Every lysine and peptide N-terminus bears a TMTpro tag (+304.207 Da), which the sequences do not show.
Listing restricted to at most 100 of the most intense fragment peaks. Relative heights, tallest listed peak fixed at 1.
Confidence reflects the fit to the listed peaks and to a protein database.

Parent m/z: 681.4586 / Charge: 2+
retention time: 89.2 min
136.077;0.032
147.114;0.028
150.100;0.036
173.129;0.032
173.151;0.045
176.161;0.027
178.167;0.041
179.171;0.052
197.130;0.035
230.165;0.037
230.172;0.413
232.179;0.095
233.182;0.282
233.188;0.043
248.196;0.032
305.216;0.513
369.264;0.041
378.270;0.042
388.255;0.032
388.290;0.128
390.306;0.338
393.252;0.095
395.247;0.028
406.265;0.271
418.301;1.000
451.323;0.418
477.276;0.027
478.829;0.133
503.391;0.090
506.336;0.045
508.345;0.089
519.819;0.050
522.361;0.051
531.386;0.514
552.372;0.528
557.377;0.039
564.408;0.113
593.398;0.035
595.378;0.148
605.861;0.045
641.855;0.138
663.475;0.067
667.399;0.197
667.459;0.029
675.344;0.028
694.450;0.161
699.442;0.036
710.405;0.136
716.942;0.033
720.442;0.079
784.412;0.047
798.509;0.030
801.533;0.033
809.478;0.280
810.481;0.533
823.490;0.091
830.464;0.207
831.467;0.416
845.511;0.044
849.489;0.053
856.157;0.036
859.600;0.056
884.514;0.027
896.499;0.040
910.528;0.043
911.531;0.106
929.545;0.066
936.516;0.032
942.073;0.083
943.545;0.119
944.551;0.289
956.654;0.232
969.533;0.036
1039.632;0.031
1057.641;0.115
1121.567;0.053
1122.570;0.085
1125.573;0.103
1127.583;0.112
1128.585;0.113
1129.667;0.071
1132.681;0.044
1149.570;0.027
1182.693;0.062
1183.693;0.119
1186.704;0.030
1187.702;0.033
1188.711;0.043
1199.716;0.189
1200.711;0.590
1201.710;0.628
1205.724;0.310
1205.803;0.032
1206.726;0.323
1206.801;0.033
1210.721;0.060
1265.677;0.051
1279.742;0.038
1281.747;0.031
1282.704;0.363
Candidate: TPPVVIK 90%
Modified residues: only the fixed ones
Elemental formula: C52[13C]14H114N10[15N]4O15
Intensity explained: 14%
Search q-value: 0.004
Source protein: Synapse-associated protein 1 (Syap1, Q9D5V6)
Species: Mus musculus
Marked peaks:
* 305.216 = tag ion
* 451.323 = y1
* 406.265 = b1
* 956.654 = y6
* 478.829 = y6 2+
* 564.408 = y2
* 663.475 = y3
* 859.600 = y5
* 378.270 = a1
* 699.442 = b4
* 798.509 = b5

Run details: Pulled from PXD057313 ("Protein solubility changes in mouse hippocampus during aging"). The sample was sourced from Mus musculus. Sample conditions: run type: fraction series; material: hippocampus; fraction: 7. Cleavage enzyme: trypsin. Data were collected with HCD fragmentation on Orbitrap Exploris 480.